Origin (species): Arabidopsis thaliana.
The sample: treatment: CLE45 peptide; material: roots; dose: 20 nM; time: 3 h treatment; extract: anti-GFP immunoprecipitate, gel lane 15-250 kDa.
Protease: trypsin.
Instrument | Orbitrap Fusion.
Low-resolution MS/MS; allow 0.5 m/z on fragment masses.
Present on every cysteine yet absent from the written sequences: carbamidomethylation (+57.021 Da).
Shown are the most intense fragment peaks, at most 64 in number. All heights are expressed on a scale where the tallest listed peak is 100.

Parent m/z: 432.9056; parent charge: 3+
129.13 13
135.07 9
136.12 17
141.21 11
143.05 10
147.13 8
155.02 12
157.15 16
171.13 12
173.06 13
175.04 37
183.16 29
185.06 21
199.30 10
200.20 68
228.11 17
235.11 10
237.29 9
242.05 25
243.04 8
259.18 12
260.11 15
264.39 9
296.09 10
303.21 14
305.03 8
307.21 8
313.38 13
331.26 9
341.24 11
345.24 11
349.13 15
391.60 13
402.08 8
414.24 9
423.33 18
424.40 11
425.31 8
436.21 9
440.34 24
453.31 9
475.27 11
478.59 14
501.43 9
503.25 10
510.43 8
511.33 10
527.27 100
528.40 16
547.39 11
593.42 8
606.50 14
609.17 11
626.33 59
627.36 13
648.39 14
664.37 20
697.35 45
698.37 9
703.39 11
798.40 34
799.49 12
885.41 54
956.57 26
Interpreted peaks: y1 175.04; a2 200.20; b2 228.11; y2 303.21; b3 341.24; y6++ 349.13; y3 440.34; y4 527.27; y4 isotope 528.40; y5 626.33; y5 isotope 627.36; y6 697.35; y6 isotope 698.37; y7 798.40; y7 isotope 799.49; y8 885.41; y9 956.57
Proposed peptides:
1. NLIASTAVSHQR | 0.99
PTMs: none
Precursor error: +0.3 ppm
Explained intensity: 49%
Bond coverage: 10 of 11
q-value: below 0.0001
Stretches of unproven order: N1-L2